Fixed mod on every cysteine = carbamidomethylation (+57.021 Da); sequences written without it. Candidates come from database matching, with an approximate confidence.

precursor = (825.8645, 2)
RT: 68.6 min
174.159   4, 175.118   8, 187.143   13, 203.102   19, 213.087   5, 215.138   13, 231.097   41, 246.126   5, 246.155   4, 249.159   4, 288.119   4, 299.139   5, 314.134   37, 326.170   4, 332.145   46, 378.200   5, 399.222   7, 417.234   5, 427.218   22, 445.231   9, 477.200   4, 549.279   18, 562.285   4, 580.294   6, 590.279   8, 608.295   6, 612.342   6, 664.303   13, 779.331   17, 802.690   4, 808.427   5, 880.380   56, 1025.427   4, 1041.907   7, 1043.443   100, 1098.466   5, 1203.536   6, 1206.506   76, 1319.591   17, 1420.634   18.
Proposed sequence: TETLYYTDDTAMAR - secure, 99%
Formula: C70H107N17O27S; Monoisotopic mass: 1649.7243 Da; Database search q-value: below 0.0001; From protein: ADP-ribosylhydrolase ARH3 (Adprs, A0A8C2N2N6); Protein's organism: Cricetulus griseus; Precursor neutral mass: 1649.714 Da; Order taken from the database: T1-E2, T10-M12
Peak annotations:
175.118,y1
246.155,y2
549.279,y5
664.303,y6
779.331,y7
880.380,y8
1043.443,y9
1206.506,y10
1319.591,y11
1420.634,y12
231.097,b2
332.145,b3
445.231,b4
608.295,b5
1025.427,y9-H2O
213.087,b2-H2O
314.134,b3-H2O
427.218,b4-H2O
590.279,b5-H2O
203.102,a2
417.234,a4
580.294,a5
187.143,TL-CO internal
215.138,TL internal
288.119,DTA internal
378.200,TLY internal

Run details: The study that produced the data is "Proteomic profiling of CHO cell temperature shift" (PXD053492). Source species: Cricetulus griseus. Recorded for this sample: strain: CHO-K1 (monoclonal antibody producing); material: cells; medium: SFM-II; treatment: temperature shift to 31 °C. The enzyme used for digestion was trypsin. Run on Orbitrap Eclipse, fragmented with HCD.